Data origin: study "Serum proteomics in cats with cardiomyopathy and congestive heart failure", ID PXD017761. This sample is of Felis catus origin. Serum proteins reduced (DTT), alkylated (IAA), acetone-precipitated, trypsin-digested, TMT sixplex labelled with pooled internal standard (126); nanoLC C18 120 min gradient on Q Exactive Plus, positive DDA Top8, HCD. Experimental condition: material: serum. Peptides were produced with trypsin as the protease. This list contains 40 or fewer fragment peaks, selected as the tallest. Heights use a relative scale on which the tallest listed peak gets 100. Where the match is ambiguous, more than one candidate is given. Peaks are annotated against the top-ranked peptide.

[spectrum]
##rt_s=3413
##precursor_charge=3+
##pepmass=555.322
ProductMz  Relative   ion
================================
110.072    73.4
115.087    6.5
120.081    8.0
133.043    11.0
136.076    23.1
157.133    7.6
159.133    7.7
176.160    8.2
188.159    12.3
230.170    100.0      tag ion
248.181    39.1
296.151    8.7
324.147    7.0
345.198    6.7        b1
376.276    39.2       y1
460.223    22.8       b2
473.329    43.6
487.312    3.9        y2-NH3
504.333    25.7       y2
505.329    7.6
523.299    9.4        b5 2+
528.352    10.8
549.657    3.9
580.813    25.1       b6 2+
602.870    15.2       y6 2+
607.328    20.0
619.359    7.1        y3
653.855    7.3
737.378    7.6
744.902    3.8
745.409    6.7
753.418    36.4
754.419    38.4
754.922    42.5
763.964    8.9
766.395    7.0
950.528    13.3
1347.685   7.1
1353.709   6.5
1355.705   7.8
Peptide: (+229.16)-DDLK(+229.16)DDQK(+229.16) (very strong)
Formula: C63[13C]12H125N14[15N]3O24 | Bond coverage: 5 of 7 | Protein's organism: Felis catus | Observed mass: 1662.944 Da